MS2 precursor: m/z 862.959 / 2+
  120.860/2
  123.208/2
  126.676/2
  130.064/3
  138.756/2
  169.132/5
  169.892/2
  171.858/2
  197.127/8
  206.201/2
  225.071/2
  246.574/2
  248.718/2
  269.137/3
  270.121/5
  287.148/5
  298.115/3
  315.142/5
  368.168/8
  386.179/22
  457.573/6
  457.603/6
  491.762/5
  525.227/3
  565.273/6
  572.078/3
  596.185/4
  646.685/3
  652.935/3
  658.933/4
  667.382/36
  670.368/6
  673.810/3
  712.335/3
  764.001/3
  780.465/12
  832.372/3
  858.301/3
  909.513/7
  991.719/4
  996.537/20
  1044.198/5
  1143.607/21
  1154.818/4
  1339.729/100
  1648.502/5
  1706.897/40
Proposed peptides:
1) QWAPVFSELPLGPQR - 99%
PTMs: none | Elemental formula: C81H121N21O21 | Monoisotopic mass: 1723.9046 Da | Stretches of unproven order: Q1-W2, P4-V5, P10-R15
Fragment ions:
  120.860/2 unassigned
  123.208/2 unassigned
  126.676/2 unassigned
  130.064/3 unassigned
  138.756/2 unassigned
  169.132/5 int. PV-CO
  169.892/2 unassigned
  171.858/2 unassigned
  197.127/8 int. PV
  206.201/2 unassigned
  225.071/2 unassigned
  246.574/2 unassigned
  248.718/2 unassigned
  269.137/3 unassigned
  270.121/5 unassigned
  287.148/5 a2
  298.115/3 b2-NH3
  315.142/5 b2
  368.168/8 b3-H2O
  386.179/22 b3
  457.573/6 unassigned
  457.603/6 unassigned
  491.762/5 unassigned
  525.227/3 unassigned
  565.273/6 b5-NH3
  572.078/3 unassigned
  596.185/4 unassigned
  646.685/3 unassigned
  652.935/3 unassigned
  658.933/4 unassigned
  667.382/36 y6
  670.368/6 y12++
  673.810/3 unassigned
  712.335/3 b6-NH3
  764.001/3 unassigned
  780.465/12 y7
  832.372/3 unassigned
  858.301/3 unassigned
  909.513/7 y8
  991.719/4 unassigned
  996.537/20 y9
  1044.198/5 unassigned
  1143.607/21 y10
  1154.818/4 unassigned
  1339.729/100 y12
  1648.502/5 unassigned
  1706.897/40 unassigned

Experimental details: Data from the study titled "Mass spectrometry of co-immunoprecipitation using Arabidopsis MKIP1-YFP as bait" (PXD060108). Species: Arabidopsis thaliana. Sample conditions: strain: Col-0; extract: anti-YFP co-immunoprecipitate. Digested with trypsin. For these measurements the instrument was Q Exactive. Fragments with a clear isotope pattern were recalculated as singly charged ions.